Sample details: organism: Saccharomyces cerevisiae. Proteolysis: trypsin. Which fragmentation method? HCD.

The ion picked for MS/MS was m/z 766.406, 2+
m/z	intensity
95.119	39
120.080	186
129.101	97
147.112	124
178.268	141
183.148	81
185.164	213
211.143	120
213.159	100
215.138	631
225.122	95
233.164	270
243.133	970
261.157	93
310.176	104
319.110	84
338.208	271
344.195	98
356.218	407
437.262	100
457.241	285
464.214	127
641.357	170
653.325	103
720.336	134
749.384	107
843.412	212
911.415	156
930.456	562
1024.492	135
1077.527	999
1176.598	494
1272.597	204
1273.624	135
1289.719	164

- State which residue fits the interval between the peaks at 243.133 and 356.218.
  A gap of 113.085 fits leucine or isoleucine (L/I), residue mass 113.084.

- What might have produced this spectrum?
  ELLVFSSDALFYK (prob. 99%)

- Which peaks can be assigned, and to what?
  147.112 = y1 +K; 310.176 = y2 +Y; 457.241 = y3 +F; 641.357 = y5 +AL; 843.412 = y7 +SD; 930.456 = y8 +S; 1077.527 = y9 +F; 1176.598 = y10 +V; 243.133 = b2 +EL; 356.218 = b3 +L; 129.101 = y1-H2O; 225.122 = b2-H2O; 338.208 = b3-H2O; 215.138 = a2; 185.164 = internal LV-CO; 213.159 = internal LV; 233.164 = internal LF-CO; 261.157 = internal LF; 120.080 = imm(F)

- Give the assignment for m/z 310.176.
  The m/z 310.176 peak is y2, meaning the last 2 residues (YK), charge 1+.

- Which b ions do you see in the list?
  b2 and b3.

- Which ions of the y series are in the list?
  y1, y2, y3, y5, y7, y8, y9 and y10.